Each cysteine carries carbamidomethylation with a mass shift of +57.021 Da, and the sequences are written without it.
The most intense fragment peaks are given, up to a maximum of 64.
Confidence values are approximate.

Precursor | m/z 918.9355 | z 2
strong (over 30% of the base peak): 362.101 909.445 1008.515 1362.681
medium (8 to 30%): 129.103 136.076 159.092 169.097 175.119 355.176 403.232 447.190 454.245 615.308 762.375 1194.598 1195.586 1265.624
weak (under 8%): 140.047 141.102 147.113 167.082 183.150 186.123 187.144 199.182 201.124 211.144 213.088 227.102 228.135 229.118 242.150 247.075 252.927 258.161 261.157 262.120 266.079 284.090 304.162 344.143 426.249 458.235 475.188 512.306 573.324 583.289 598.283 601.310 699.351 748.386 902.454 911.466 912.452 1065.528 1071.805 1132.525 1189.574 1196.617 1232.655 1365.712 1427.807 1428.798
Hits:
1) MDDLPAWVFFPDVER (prob. 99%)
Mods: none; Elemental formula: C86H121N19O24S; Precursor error: +0.6 ppm; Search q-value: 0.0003; Protein match: Uncharacterized protein (NEMVEDRAFT_v1g247335, A7STM9); Protein positions: 113-127; Order taken from the database: M1-D2, P11-D12
Fragment assignments: 175.119 y1, 304.162 y2, 403.232 y3, 615.308 y5, 762.375 y6, 909.445 y7, 1008.515 y8, 1194.598 y9, 1265.624 y10, 1362.681 y11, 247.075 b2, 362.101 b3, 475.188 b4, 598.283 y5-NH3, 447.190 a4, 141.102 int PA-CO, 169.097 int PA, 183.150 int LP-CO, 201.124 int DL-CO, 211.144 int LP, 213.088 int PD, 229.118 int DL, 344.143 int DDL, 355.176 int PAW, 454.245 int PAWV, 601.310 int PAWVF, 748.386 int PAWVFF, 159.092 immonium W

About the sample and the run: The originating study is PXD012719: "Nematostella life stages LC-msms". Taxon: Nematostella vectensis. Proteolysis was carried out with trypsin. Instrument | Q Exactive. Fragment m/z values are singly charged equivalents where a charge could be assigned, and as recorded otherwise.